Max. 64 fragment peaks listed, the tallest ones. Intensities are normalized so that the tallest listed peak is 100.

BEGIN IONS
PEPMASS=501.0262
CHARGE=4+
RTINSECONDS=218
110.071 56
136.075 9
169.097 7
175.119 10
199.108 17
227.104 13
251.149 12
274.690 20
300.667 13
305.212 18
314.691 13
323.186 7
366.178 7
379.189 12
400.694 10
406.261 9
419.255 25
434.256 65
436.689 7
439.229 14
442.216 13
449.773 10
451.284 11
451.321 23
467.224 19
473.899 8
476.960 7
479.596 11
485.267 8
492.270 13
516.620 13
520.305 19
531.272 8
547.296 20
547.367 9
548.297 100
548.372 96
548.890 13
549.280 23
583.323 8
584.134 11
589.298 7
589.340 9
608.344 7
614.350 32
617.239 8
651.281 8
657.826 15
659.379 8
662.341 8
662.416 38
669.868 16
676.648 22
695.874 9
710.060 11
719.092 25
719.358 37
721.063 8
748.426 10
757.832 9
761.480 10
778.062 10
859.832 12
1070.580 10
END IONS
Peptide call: [TMTpro]-ENPETDLHVNPK[TMTpro] - confident, 99%
Mods: a TMTpro tag on the N-terminus and a TMTpro tag on K12
Molecular formula: C75[13C]14H143N19[15N]4O28
Monoisotopic mass: 2000.0824 Da
Mass error: -3.3 ppm
Explained intensity: 53%
Species: Homo sapiens
Neutral mass: 2000.076 Da
Residues the ladder does not order: P3-E4, T5-L7
Marked peaks: b2 at 548.297; y2 at 548.372; b1 at 434.256; immonium H at 110.071; y3 at 662.416; y8^2 at 614.350; y1 at 451.321; y2^2 at 274.690; a2 at 520.305; internal TDLH at 467.224; intact tag at 305.212; internal PE-CO at 199.108; y9-H2O^2 at 669.868; internal PE at 227.104; internal LH at 251.149; y5^2 at 449.773; y4 at 761.480; a1 at 406.261; y10^3 at 485.267; b2-NH3 at 531.272; internal DLH at 366.178

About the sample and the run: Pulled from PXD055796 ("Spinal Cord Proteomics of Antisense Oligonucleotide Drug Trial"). The sample material stems from Homo sapiens. Sample conditions: run type: fraction series; material: spinal cord tissue; extract: high-pH reversed-phase peptide fraction; fraction: 55. The protease used was trypsin. Instrument = Orbitrap Astral; fragmentation = HCD.